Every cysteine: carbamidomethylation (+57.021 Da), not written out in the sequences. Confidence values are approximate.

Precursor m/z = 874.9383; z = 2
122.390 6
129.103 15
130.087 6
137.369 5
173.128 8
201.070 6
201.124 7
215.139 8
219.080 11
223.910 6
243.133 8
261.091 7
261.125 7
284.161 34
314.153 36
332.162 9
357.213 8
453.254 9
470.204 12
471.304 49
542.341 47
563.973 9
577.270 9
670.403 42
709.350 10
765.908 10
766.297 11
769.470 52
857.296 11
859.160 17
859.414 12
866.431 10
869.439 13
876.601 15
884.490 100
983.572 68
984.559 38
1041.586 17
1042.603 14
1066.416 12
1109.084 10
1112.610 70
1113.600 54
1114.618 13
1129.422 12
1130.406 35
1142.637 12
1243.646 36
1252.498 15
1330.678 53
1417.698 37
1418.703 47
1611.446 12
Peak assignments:
mz,ion
471.304,y4
542.341,y5 +A
670.403,y6 +Q
769.470,y7 +V
884.490,y8 +D
983.572,y9 +V
1112.610,y10 +E
1243.646,y11 +M
1330.678,y12 +S
1417.698,y13 +S
709.350,y13(2+)
765.908,y14(2+) +L
219.080,b2 +MS
332.162,b3 +L
766.297,b7
129.103,y1-H2O
130.087,y1-NH3
201.124,y2-NH3
201.070,b2-H2O
314.153,b3-H2O
866.431,precursor-NH3(2+)
261.091,internal ME
453.254,internal QAPR
1418.703,y13 iso1
Possible sequences:
- MSLSSMEVDVQAPRAK (99%)
Modifications: none | Chemical formula: C72H125N21O25S2 | Intensity explained: 63% | Protein: Protein AHNAK2 (AHNAK2, Q8IVF2) | Species: Homo sapiens | Observed mass: 1747.862 Da | Residues whose order the peaks leave open: M1-S2, P13-K16

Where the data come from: Species: Homo sapiens. The sample: strain: U2OS; treatment: hydroxyurea; time: 2 h; extract: His10-SUMO-2 conjugate purification (denaturing). The proteins underwent trypsin digestion. Fragmentation type: HCD.